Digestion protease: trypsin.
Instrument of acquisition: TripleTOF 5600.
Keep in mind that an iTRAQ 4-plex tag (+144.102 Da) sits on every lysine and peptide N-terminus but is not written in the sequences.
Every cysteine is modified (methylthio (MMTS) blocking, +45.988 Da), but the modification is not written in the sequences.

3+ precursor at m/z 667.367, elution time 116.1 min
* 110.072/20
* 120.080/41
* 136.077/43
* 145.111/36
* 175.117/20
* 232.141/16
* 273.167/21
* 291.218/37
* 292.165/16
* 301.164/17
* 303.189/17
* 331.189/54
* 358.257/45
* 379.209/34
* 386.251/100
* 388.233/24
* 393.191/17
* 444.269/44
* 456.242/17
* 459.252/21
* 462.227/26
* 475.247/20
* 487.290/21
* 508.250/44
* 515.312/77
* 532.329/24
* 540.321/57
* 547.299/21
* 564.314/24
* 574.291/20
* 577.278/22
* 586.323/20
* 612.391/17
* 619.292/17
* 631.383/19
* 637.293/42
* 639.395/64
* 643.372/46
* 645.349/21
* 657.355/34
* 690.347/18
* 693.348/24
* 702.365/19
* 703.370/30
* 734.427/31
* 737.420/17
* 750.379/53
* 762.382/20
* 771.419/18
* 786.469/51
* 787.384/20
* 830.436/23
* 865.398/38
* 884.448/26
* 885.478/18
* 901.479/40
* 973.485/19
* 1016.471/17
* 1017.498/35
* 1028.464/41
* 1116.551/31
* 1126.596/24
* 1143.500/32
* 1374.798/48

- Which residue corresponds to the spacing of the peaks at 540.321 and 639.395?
  Gap of 99.074 observed, consistent with residue mass 99.068 for valine (V).

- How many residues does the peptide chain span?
  18 residues.

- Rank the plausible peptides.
  1. AGIPGVFVVDAQGVAHYR | 99%

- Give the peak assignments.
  {"110.072": "imm. H", "120.080": "imm. F", "136.077": "imm. Y", "145.111": "whole tag", "175.117": "y1", "273.167": "b2", "358.257": "a3", "386.251": "b3", "475.247": "y3", "540.321": "b5", "639.395": "b6", "645.349": "y5", "702.365": "y6", "750.379": "y14-H2O(2+)", "786.469": "b7", "830.436": "y7", "884.448": "y8-NH3", "901.479": "y8", "1016.471": "y9"}
Likely co-fragmented peptide: WLAQQSDYDLEEFGR (3+, m/z 667.66): y2 232.141, y3 379.209, b2 444.269, y4 508.250, b3 515.312, y5 637.293, b4 643.372, y7 865.398, b7 973.485, y8 1028.464, y9 1143.500